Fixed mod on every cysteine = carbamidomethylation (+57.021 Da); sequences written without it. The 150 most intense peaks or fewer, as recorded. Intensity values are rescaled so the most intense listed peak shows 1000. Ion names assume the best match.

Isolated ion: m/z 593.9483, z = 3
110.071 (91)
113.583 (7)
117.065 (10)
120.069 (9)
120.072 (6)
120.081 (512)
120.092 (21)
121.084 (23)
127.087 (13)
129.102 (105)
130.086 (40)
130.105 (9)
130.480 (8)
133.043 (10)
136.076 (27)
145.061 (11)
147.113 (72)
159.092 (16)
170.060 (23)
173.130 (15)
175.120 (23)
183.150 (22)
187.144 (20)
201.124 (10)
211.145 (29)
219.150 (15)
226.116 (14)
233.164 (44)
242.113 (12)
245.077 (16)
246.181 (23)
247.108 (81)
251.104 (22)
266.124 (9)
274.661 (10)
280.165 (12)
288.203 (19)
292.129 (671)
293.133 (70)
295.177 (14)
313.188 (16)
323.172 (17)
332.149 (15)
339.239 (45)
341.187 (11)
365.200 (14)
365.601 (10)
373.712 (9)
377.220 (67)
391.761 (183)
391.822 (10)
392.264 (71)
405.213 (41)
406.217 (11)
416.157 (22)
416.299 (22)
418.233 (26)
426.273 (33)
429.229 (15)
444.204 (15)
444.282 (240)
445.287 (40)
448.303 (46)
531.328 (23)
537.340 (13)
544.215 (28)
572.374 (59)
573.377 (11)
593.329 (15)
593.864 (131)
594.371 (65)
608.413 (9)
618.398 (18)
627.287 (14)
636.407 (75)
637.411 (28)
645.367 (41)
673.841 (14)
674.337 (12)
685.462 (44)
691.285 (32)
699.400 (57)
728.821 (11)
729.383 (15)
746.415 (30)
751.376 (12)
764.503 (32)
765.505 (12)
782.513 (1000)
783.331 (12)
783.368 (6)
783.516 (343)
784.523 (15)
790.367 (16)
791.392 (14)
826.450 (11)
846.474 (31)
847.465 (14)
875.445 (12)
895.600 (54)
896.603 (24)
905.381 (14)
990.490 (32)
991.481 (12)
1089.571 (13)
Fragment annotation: 110.071 imm H, 120.081 imm F, 121.084 imm F 13C, 136.076 imm Y, 175.120 y1, 251.104 a2, 288.203 y2, 365.200 y6-NH3++, 373.712 y6++, 416.157 b3, 416.299 y3, 429.229 y7-H2O++, 531.328 y4, 544.215 b4, 645.367 y5, 673.841 y11-H2O++, 674.337 y11-H2O++ 13C, 691.285 b5, 729.383 y6-NH3, 746.415 y6, 751.376 y12++, 790.367 b6, 875.445 y7, 905.381 b7, 990.490 y8, 1089.571 y9
Possible sequences:
* DYHQFVDETNDKIR | 99%
Chemical formula: C77H114N22O27
Explained intensity: 20%
Bond coverage: 12 of 13

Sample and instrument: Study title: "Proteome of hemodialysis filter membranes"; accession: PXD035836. Sample source (organism): Homo sapiens. The sample: material: hemodialysis membrane eluate; clinical group: end stage renal disease; treatment: hemodialysis; extract: chaotropic buffer elution; time: day 5; method: Orbitrap Exploris 480 with FAIMS. The protein sample was treated with trypsin for digestion. Fragmentation = HCD.